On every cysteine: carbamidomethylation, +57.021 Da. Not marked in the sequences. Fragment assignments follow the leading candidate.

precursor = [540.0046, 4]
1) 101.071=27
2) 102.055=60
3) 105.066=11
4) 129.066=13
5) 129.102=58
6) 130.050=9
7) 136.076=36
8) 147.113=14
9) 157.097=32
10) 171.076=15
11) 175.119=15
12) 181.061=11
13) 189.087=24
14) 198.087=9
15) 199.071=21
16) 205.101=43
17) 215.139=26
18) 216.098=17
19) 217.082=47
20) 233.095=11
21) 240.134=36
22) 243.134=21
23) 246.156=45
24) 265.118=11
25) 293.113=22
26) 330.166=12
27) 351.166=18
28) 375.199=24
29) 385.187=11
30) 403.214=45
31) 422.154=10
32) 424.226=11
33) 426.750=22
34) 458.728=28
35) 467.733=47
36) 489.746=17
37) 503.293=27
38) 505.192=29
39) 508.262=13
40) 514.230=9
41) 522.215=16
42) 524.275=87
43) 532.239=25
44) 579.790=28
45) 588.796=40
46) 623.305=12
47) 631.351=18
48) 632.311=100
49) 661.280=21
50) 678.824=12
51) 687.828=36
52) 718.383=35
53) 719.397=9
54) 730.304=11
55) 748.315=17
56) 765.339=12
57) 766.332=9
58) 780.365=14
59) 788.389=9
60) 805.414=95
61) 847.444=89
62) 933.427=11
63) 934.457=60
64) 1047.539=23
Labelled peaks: 632.31 [y11(2+)] | 805.41 [y7] | 524.28 [y9(2+)] | 102.06 [a1] | 934.46 [y8] | 467.73 [y8(2+)] | 217.08 [internal ES] | 246.16 [y2] | 403.21 [y7(2+)] | 588.80 [y10(2+)] | 240.13 [y6(3+)] | 136.08 [imm Y] | 687.83 [y12-NH3(2+)] | 718.38 [y6] | 458.73 [y8-H2O(2+)] | 579.79 [y10-H2O(2+)] | 101.07 [imm Q] | 503.29 [y4] | 215.14 [internal EL-CO] | 532.24 [b4-H2O] | 375.20 [y3] | 189.09 [internal ES-CO] | 1047.54 [y9] | 293.11 [internal YE] | 199.07 [internal ES-H2O] | 661.28 [b5-H2O] | 243.13 [internal EL] | 631.35 [y5] | 748.32 [b6-H2O] | 216.10 [internal SQ] | 175.12 [y1] | 623.31 [y11-H2O(2+)] | 330.17 [internal SEL] | 265.12 [internal YE-CO] | 422.15 [internal YEE] | 766.33 [b6] | 198.09 [internal SQ-H2O] | 788.39 [y7-NH3]
Best candidate: Q[Deamidated]KYEESQSELESSQKEAR
Conf.: fair
Alternatives: QKYEESQ[Deamidated]SELESSQKEAR (speculative)
These differ only in where the modification sits.
Precursor neutral mass: 2155.989 Da

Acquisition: The specimen is from Homo sapiens. The sample: material: right atrium biopsy; clinical group: mitral valve regurgitation; fraction: 5. The protein sample was treated with trypsin for digestion. The instrument in this experiment was Q Exactive; ions were fragmented by HCD.